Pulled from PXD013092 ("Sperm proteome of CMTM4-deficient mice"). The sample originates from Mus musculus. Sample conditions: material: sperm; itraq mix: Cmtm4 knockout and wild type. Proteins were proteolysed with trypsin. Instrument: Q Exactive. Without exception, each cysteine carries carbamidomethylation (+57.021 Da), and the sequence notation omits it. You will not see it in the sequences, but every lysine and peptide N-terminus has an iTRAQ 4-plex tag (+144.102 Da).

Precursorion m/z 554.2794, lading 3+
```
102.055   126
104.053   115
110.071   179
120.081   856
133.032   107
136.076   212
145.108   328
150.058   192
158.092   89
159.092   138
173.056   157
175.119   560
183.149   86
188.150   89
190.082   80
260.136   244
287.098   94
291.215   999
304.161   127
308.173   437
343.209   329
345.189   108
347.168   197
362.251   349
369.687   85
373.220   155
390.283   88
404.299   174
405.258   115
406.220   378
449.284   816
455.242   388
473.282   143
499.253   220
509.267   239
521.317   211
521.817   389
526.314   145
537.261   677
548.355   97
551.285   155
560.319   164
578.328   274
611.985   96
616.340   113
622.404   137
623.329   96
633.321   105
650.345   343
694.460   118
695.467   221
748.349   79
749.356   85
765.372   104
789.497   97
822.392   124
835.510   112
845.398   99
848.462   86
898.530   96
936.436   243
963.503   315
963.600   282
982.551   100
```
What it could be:
* FNMLN[Deamidated]GNFESAK (0.99)
Modified residues: deamidation on N5
Monoisotopic mass: 1659.8170 Da
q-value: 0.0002
Source protein: Tetratricopeptide repeat domain 39D (Ttc39d, Q0VF76)
Residues: 328-339
Taxon: Mus musculus
Measured neutral mass: 1659.816 Da
Residues whose order the peaks leave open: F1-N2
Peaks accounted for: 291.215: y1 +K, 362.251: y2 +A, 449.284: y3 +S, 578.328: y4 +E, 406.220: b2 +FN, 537.261: b3 +M, 650.345: b4 +L, 765.372: b5 +N[Deamidated], 822.392: b6 +G, 936.436: b7 +N, 560.319: y4-H2O, 633.321: b4-NH3, 748.349: b5-NH3, 509.267: a3, 173.056: int. N[Deamidated]G, 287.098: int. N[Deamidated]GN, 102.055: imm E, 104.053: imm M, 120.081: imm F, 145.108: tag ion